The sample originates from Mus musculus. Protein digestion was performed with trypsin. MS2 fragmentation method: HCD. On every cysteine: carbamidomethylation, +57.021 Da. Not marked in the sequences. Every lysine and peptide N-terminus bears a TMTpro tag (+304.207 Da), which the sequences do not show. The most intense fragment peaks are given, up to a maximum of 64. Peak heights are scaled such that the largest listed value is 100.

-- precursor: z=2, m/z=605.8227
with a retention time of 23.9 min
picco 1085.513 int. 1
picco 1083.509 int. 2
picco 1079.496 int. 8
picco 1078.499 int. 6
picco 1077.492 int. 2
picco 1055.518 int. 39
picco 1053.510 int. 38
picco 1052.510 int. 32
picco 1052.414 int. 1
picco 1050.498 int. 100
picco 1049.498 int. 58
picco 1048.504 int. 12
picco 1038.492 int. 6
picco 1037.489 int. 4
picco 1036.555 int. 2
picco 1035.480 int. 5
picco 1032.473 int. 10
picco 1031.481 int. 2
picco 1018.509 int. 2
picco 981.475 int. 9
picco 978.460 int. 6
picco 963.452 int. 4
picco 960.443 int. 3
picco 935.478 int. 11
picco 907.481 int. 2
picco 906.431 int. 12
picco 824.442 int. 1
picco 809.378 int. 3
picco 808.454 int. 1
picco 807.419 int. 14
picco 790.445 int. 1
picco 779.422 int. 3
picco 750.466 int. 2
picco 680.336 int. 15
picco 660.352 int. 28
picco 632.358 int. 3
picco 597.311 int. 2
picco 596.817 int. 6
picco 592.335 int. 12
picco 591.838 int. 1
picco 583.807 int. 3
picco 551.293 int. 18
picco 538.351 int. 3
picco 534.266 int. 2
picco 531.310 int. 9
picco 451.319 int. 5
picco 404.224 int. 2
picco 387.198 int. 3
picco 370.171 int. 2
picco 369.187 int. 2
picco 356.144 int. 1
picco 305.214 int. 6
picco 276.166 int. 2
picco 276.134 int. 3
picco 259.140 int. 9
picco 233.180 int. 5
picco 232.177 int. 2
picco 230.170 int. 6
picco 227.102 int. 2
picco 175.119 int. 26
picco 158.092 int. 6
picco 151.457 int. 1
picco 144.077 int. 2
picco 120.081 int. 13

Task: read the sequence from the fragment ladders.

With a charge of 2+, the precursor at m/z 605.8227 amounts to 1209.631 Da as a neutral molecule.

y series read C-terminus first; origin at water plus a proton (19.018):
y1 175.119: +156.101 = R
y2 276.166: +101.047 = T
y3 404.224: +128.058 = Q
y4 551.293: +147.069 = F
y5 680.336: +129.043 = E
y6 809.378: +129.042 = E
End of the y ladder to MH+: 401.26 = P with the terminal +304.21

b ions: N-terminus first, starting mass one proton (1.007):
b2 531.310: +530.303 = tentatively E + P, after taking off the terminal +304.21, order unknown
b3 660.352: +129.042 = E
b4 807.419: +147.067 = F
b5 935.478: +128.059 = Q
Subtracting water and the last b ion from MH+: 257.15 = tentatively R + T, order unknown

The assignment is PEEFQTR, and calculation gives its mass as 1209.631 Da.

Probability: 99%
Assigned peaks:
* 660.352 = b3
* 175.119 = y1
* 551.293 = y4
* 680.336 = y5
* 807.419 = b4
* 120.081 = immonium F
* 935.478 = b5
* 531.310 = b2
* 259.140 = y2-NH3
* 158.092 = y1-NH3
* 305.214 = cleaved tag
* 596.817 = precursor-H2O^2+
* 632.358 = a3
* 809.378 = y6
* 387.198 = y3-NH3
* 779.422 = a4
* 276.166 = y2
* 597.311 = precursor-NH3^2+
* 907.481 = a5
* 534.266 = y4-NH3
* 404.224 = y3
* 1018.509 = b6-H2O